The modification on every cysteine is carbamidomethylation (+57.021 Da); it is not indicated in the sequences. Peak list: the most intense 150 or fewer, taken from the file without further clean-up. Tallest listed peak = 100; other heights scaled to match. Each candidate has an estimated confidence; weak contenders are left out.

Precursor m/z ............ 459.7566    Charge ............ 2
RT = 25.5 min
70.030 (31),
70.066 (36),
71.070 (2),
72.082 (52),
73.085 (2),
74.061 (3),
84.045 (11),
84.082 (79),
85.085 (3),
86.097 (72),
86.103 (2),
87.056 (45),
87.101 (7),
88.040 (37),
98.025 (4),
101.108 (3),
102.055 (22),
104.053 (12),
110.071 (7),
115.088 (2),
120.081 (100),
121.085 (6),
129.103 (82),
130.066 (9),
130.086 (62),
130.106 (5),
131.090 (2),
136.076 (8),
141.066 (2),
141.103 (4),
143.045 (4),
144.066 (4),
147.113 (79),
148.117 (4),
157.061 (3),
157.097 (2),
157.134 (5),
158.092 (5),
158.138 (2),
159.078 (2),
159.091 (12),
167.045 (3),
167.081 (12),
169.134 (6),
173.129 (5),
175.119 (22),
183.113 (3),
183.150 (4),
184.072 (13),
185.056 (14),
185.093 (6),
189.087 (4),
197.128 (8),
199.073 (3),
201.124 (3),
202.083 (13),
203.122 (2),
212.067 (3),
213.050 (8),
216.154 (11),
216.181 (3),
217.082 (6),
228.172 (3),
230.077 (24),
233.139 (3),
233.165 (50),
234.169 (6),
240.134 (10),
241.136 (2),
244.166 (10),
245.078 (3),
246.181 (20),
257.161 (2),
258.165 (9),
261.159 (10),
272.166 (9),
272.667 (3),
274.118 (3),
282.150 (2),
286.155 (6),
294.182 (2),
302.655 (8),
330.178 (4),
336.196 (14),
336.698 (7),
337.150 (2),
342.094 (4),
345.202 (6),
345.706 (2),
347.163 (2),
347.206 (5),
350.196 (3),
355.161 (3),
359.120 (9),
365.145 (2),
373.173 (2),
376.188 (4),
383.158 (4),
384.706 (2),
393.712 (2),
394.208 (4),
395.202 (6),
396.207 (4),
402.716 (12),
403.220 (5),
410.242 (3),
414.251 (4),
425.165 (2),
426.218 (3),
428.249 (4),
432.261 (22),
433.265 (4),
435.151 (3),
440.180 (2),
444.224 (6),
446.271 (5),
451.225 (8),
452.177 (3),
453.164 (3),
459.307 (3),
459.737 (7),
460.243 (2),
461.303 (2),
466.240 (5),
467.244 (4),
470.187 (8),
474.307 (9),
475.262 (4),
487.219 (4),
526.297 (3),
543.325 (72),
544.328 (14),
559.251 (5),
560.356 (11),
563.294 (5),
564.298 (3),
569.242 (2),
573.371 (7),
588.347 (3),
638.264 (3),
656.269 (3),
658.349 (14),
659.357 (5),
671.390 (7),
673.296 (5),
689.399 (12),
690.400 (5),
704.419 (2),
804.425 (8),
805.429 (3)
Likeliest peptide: FLDPVTAR
Match confidence: 99%
Precursor mass error: +1.7 ppm; Bonds covered: 5 of 7; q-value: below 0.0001; Protein: Retinaldehyde binding protein (EmuJ_001146700, A0A068YGH9); Position in protein: 207-214; Order not shown by the fragments: F1-L2, T6-A7
Interpreted peaks: F immonium (120.081) | L/I immonium (86.097) | y5 (543.325) | V immonium (72.082) | a2 (233.165) | D immonium (88.040) | P immonium (70.066) | y1 (175.119) | y6 (658.349) | y5 M+1 (544.328) | b2 (261.159) | y5++ (272.166) | L/I immonium M+1 (87.101) | F immonium M+1 (121.085) | a2 M+1 (234.169) | y6 M+1 (659.357) | y1-NH3 (158.092) | y3 (347.206) | y4 (446.271) | y3-NH3 (330.178) | b3 (376.188) | T immonium (74.061) | y5++ M+1 (272.667) | y5-NH3 (526.297) | V immonium M+1 (73.085) | P immonium M+1 (71.070)

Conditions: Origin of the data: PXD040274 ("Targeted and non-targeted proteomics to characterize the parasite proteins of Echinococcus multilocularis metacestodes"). In terms of species, the sample is from Echinococcus multilocularis. Proteins were subjected to digestion with trypsin. Fragmentation used: HCD.